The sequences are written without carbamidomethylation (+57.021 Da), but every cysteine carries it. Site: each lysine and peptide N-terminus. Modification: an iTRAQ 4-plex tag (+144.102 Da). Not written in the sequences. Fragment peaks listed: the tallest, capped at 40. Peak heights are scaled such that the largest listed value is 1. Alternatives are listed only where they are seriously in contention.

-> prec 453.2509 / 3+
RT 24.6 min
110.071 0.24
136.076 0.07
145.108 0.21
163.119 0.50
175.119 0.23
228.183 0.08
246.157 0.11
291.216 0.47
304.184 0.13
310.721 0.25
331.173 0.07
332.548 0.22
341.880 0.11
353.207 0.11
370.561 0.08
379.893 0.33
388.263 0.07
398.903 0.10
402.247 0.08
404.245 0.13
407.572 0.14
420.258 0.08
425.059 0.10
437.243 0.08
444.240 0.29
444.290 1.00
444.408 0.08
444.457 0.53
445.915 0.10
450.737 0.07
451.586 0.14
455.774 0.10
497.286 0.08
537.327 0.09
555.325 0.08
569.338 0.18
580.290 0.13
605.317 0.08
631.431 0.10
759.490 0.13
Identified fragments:
| m/z | ion |
|---|---|
| 291.22 | y1+ |
| 420.26 | y2+ |
| 580.29 | y3+ |
| 353.21 | b2+ |
| 537.33 | b4+ |
| 402.25 | y2-H2O+ |
| 110.07 | H immonium |
Rank 1: AHIAQLCEK
Est. probability: 0.99
PTMs: only the fixed ones; Molecular formula: C53[13C]6H100N16[15N]2O16S; Monoisotopic mass: 1356.7427 Da; Precursor mass error: -8.7 ppm; Share of listed intensity explained: 17%; Backbone bonds with an ion: 5 of 8; Measured neutral mass: 1356.731 Da; Order not fixed by the main ion series: A1-H2, I3-A4, Q5-L6

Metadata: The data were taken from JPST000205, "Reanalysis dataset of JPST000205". Sample organism: Homo sapiens. Sample conditions: strain: HCT116; material: cells; health: colorectal cancer; itraq mix: metastatic clone (116, 117) vs non-metastatic parent clone (114, 115). Enzyme: trypsin. Measurements were performed with LTQ Orbitrap Velos as the instrument.